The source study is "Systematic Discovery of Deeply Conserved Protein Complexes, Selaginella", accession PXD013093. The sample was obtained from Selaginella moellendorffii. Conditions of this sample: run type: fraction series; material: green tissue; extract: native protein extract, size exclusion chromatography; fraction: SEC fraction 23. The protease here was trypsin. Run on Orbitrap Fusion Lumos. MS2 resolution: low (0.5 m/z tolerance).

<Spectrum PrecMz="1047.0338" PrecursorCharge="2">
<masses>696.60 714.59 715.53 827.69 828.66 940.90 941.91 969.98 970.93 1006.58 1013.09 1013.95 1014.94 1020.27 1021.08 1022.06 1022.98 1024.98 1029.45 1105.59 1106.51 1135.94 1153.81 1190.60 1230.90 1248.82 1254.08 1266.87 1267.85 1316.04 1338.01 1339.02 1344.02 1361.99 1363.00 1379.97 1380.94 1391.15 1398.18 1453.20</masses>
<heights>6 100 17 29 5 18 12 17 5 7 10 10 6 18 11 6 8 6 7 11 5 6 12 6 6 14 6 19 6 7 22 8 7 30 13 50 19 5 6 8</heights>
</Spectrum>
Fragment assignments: y7 = 714.59 | y8 = 827.69 | y9 = 940.90 | y12 = 1254.08 | y14 = 1398.18 | b11 = 1153.81 | b12 = 1266.87 | b13 = 1379.97 | b12-H2O = 1248.82 | b13-H2O = 1361.99 | y7 M+1 = 715.53 | y8 M+1 = 828.66 | y9 M+1 = 941.91 | b12 M+1 = 1267.85 | b13-H2O M+1 = 1363.00 | b13 M+1 = 1380.94
Rank 1: FSM[Oxidation]QDAGSSLLLIPGLEGNK
Confidence in the match: 0.90
Modified residues: oxidation on M3
Theoretical neutral mass: 2092.0511 Da
Mass error: +1.0 ppm
Share of listed intensity explained: 63%
Bonds covered: 5 of 19
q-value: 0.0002
Source protein: 4-coumarate--CoA ligase (SELMODRAFT_170181, D8RCC2)
Protein's organism: Selaginella moellendorffii
Stretches of unproven order: F1-A6, G7-S8, S9-L11, P14-K20